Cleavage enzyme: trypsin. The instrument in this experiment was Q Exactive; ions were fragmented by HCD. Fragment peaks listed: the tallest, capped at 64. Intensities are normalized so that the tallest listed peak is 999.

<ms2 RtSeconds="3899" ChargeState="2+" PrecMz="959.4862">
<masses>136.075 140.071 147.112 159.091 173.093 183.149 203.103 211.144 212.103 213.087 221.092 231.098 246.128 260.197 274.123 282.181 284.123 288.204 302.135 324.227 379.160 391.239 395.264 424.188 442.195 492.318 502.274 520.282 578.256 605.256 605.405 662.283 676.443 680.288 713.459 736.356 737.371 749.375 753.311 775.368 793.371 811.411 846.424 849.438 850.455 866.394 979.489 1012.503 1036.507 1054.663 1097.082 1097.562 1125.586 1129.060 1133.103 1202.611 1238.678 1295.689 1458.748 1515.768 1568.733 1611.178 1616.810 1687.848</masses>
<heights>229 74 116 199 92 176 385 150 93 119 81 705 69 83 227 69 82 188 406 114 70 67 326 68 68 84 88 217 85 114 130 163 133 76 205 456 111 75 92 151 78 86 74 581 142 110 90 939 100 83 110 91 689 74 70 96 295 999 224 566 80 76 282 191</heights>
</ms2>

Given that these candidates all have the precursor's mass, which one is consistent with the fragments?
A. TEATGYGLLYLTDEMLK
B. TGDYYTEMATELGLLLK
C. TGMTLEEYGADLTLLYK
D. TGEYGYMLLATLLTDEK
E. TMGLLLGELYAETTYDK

A: TEATGYGLLYLTDEMLK.

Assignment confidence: 99%
Fragment assignments: 136.08: imm(Y) | 147.11: y1 | 173.09: internal-AT | 203.10: a2 | 213.09: b2-H2O | 221.09: internal-GY | 231.10: b2 | 260.20: y2 | 284.12: b3-H2O | 302.14: b3 | 379.16: internal-TGYG | 391.24: y3 | 442.20: b5-H2O | 502.27: y4-H2O | 520.28: y4 | 605.26: b6-H2O | 662.28: b7-H2O | 680.29: b7 | 736.36: y6 | 749.38: y13-H2O++ | 775.37: b8-H2O | 793.37: b8 | 849.44: y7 | 1012.50: y8 | 1125.59: y9 | 1238.68: y10 | 1295.69: y11 | 1458.75: y12 | 1515.77: y13 | 1616.81: y14 | 1687.85: y15